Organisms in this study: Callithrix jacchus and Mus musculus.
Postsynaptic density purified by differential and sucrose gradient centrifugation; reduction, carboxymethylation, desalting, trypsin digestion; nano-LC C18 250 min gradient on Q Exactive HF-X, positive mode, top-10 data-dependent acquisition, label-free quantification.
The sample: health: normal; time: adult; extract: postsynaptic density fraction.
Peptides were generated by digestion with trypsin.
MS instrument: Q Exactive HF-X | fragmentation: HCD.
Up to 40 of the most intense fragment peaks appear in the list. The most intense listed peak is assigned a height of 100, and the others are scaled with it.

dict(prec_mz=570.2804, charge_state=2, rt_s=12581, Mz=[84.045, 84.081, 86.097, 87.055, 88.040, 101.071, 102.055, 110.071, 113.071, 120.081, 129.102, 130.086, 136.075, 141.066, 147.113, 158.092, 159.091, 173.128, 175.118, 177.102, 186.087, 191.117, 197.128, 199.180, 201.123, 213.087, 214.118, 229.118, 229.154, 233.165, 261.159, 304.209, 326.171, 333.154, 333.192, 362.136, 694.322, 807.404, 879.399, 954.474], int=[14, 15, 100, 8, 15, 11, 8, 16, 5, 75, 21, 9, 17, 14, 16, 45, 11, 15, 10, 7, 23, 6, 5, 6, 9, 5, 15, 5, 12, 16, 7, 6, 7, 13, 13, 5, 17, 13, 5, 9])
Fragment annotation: K-NH3 immonium = 84.081, L/I immonium = 86.097, a1 = 87.055, F immonium = 120.081, y1-H2O = 129.102, y1-NH3 = 130.086, y1 = 147.113, a2 = 158.092, W immonium = 159.091, internal IS-CO = 173.128, b2 = 186.087, internal IS = 201.123, internal FI-CO = 233.165, internal FI = 261.159, b3 = 333.154, y2 = 333.192, internal ISC[Carboxymethyl] = 362.136, y5 = 694.322, y6 = 807.404, y7 = 954.474
Top candidate: NAFISC[Carboxymethyl]IWK (99%)
Modifications: carboxymethylation on C6
Formula: C53H78N12O14S
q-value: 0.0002